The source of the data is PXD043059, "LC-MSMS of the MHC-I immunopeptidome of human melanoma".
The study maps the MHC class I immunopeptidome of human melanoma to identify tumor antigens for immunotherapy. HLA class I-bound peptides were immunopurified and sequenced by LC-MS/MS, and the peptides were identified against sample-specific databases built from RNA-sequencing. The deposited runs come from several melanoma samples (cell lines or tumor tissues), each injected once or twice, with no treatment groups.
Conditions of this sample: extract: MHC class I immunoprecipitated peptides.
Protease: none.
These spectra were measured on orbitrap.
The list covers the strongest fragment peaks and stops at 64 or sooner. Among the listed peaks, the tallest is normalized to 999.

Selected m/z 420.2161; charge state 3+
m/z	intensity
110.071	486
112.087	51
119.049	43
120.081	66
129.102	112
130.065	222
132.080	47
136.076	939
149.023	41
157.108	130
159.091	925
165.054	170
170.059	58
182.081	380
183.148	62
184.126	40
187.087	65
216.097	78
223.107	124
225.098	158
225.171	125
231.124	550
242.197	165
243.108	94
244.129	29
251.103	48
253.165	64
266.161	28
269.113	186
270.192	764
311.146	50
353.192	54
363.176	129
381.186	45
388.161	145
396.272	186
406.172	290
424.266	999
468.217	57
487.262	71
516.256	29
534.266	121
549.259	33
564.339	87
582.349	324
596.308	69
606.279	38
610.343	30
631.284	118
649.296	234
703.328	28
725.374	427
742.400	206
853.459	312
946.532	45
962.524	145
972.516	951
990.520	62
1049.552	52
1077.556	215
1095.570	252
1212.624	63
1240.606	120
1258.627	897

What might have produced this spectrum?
{"RLPGWDKHSY": "very high, 99%"}

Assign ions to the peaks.
b4+ = 424.266; b8-H2O+ = 972.516; imm(Y) = 136.076; imm(W) = 159.091; p+ = 1258.627; b2+ = 270.192; imm(H) = 110.071; b6+ = 725.374; y1+ = 182.081; a5+ = 582.349; b7+ = 853.459; y3+ = 406.172; y5+ = 649.296; b9+ = 1077.556; a4+ = 396.272; y2+ = 269.113; a2+ = 242.197; internal HS = 225.098; y3-H2O+ = 388.161; y4+ = 534.266; y5-H2O+ = 631.284; b2-NH3+ = 253.165; b8+ = 990.520; internal DKHS = 468.217; internal KHS = 353.192; imm(R-NH3) = 112.087; y2-H2O+ = 251.103; internal DKH = 381.186; b3++ = 184.126; b5+ = 610.343; y4-H2O+ = 516.256; internal DK = 244.129; internal KH = 266.161

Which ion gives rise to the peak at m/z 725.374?
mz=725.374; ion=b6+; description=the first 6 residues (RLPGWD), charge 1+

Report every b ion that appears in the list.
b2, b3, b4, b5, b6, b7, b8 and b9.

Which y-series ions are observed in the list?
y1, y2, y3, y4 and y5.